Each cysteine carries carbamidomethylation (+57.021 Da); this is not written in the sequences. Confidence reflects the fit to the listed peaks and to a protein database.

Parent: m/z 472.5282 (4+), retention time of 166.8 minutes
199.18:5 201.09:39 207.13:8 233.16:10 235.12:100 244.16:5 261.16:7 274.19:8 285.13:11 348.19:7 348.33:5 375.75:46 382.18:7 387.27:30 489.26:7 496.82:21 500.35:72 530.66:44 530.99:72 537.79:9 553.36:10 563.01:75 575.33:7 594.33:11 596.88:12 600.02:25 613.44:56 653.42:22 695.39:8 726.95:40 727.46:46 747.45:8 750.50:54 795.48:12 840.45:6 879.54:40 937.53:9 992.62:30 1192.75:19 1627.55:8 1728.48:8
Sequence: AEPHFLSILQ[Deamidated]HLLLVR 0.99
Modified residues: deamidation on Q10
Monoisotopic mass: 1886.0778 Da
Mass error: +3.1 ppm
Intensity explained: 87%
Backbone bonds with an ion: 13 of 15
Protein: Protein diaphanous homolog 1 (DIAPH1, O60610)
Taxon: Homo sapiens
Observed mass: 1886.084 Da
Order not shown by the fragments: A1-E2, V15-R16
Matched peaks: 201.09 [b2]; 207.13 [PH-CO internal]; 233.16 [FL-CO internal]; 235.12 [PH internal]; 261.16 [FL internal]; 274.19 [y2]; 285.13 [HF internal]; 348.19 [FLS internal]; 375.75 [y6++]; 387.27 [y3]; 496.82 [y8++]; 500.35 [y4]; 530.66 [y13+++]; 530.99 [y13+++ M+1]; 553.36 [y9++]; 563.01 [y14+++]; 613.44 [y5]; 653.42 [y11++]; 695.39 [PHFLSI internal]; 726.95 [y12++]; 727.46 [y12++ M+1]; 750.50 [y6]; 795.48 [y13++]; 879.54 [y7]; 992.62 [y8]; 1192.75 [y10]

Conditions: This one is from Homo sapiens. Conditions of this sample: run type: fraction series; material: cell lysate tryptic digest; method: 2D SCX-RP UHPLC-MS/MS, long gradients; fraction: SCX 500 mM salt step. Digestion of the proteins employed trypsin. The technique used to fragment the peptides was HCD.